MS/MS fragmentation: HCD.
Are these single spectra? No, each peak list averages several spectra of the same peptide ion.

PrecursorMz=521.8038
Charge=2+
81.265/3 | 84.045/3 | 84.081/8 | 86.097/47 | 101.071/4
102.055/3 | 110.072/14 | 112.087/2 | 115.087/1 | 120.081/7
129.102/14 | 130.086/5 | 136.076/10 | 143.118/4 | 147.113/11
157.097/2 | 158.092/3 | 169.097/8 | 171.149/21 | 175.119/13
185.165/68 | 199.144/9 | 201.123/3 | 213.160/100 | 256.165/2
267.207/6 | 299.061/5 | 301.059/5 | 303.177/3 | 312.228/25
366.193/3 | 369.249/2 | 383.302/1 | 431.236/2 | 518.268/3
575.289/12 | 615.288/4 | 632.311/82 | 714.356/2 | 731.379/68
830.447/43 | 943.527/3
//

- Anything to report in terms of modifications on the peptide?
  The answer is no.

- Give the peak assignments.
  [(175.119, "y1 +R"), (303.177, "y3 +GA"), (431.236, "y4 +Q"), (518.268, "y5 +S"), (575.289, "y6 +G"), (632.311, "y7 +G"), (731.379, "y8 +V"), (366.193, "y8 2+"), (830.447, "y9 +V"), (943.527, "y10 +L"), (213.160, "b2 +VL"), (312.228, "b3 +V"), (158.092, "y1-NH3"), (615.288, "y7-NH3"), (714.356, "y8-NH3"), (185.165, "a2"), (129.102, "int(VG-CO)"), (157.097, "int(VG)"), (171.149, "int(VV-CO)"), (199.144, "int(VV)"), (256.165, "int(VVG)"), (369.249, "int(LVVG)"), (84.045, "Imm-Q-NH3"), (86.097, "Imm-L/I"), (101.071, "Imm-Q"), (112.087, "Imm-R-NH3")]

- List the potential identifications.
  1) VLVVGGSQGAR 99%

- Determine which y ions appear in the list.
  y1, y3, y4, y5, y6, y7, y8, y9 and y10.

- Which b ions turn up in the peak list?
  b2 and b3.

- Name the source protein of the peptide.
  UDP-N-acetylglucosamine--N-acetylmuramyl-(pentapeptide) pyrophosphoryl-undecaprenol N-acetylglucosamine transferase (murG, P17443), residues 185 to 195.